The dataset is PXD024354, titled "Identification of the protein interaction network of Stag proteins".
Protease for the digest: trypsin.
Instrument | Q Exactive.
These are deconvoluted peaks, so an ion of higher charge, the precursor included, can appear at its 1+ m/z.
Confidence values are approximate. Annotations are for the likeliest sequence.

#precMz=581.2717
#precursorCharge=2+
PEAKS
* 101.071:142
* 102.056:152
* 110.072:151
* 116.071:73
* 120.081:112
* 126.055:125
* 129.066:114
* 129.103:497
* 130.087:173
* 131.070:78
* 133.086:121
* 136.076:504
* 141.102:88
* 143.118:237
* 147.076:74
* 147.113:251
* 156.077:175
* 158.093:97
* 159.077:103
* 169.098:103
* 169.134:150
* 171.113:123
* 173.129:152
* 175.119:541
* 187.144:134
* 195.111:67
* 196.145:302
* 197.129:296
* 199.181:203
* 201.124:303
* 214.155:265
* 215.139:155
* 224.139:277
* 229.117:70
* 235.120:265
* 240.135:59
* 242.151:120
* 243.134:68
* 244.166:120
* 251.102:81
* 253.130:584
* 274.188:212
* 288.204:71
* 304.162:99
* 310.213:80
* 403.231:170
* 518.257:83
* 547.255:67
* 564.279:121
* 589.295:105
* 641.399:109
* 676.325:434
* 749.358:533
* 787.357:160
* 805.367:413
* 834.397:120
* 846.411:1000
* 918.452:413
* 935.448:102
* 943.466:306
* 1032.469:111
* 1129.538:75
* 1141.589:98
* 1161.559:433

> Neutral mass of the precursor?
That works out to 1160.529 Da: (m/z − 1.00728) × 2.

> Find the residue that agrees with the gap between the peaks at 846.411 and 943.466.
The gap amounts to 97.055; the matching residue is proline (P) at residue mass 97.053.

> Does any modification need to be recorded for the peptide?
No, there is none to report.

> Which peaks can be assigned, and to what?
175.119 y1 +R, 304.162 y2 +E, 749.358 y7, 846.411 y8 +P, 943.466 y9 +P, 158.093 y1-NH3, 102.056 imm. E, 120.081 imm. F

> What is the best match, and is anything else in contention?
MSPPPSGFGER
Match probability: 99%

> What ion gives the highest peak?
What appears at m/z 846.411 is y8, namely the last 8 residues (PPSGFGER), charge 1+.

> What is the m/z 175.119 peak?
That's y1 at m/z 175.119, in other words the last residue (R), charge 1+.